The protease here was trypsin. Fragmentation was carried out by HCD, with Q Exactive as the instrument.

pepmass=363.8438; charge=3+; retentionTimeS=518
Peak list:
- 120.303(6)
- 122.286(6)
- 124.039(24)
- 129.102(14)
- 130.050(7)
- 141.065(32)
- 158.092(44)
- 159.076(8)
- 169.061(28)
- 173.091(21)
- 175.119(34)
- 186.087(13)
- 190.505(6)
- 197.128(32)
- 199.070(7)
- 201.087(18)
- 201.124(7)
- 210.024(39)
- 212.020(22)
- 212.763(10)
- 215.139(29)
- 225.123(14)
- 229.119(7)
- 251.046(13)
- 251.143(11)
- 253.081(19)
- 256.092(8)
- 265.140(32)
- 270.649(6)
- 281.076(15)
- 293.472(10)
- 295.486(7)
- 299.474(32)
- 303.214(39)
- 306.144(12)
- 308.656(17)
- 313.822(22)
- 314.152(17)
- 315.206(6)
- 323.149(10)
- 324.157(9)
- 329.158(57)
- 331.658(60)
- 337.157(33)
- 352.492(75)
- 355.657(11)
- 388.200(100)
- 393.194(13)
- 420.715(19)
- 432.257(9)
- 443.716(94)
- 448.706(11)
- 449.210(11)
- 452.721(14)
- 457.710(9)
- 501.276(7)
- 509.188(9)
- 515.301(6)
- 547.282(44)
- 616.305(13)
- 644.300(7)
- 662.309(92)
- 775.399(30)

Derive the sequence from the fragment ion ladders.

With m/z 363.8438 and charge 3+, the precursor has a neutral mass of 1088.510 Da.

The y series is read from the C-terminus and starts from water plus a proton (19.018):
y1 175.119: +156.101 = R
y2 303.214: +128.095 = K
y3 432.257: +129.043 = E
y4 547.282: +115.025 = a gap consistent with D
y5 662.309: +115.027 = D
y6 775.399: +113.090 = L/I
Difference between MH+ and the last y ion: 314.12 = a stretch of undetermined residues

Combined: (314.12 Da)LD(115.025 Da)EKR. These steps give only the mass of each gap. Any L could be I.

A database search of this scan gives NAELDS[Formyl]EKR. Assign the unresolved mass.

- NAE: calculated 314.123, observed 314.12
- S[Formyl]: calculated 115.027, observed 115.025
Whole peptide: calculated 1088.510 Da, measured 1088.510.

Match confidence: 90%
Assigned peaks:
158.092 → a2
169.061 → b2-NH3
173.091 → internal AE-CO
175.119 → y1
186.087 → b2
201.087 → internal AE
201.124 → internal LD-CO
229.119 → internal LD
265.140 → y4-H2O^2+
303.214 → y2
323.149 → y5-NH3^2+
331.658 → y5^2+
388.200 → y6^2+
432.257 → y3
443.716 → y7-H2O^2+
452.721 → y7^2+
547.282 → y4
644.300 → y5-H2O
662.309 → y5
775.399 → y6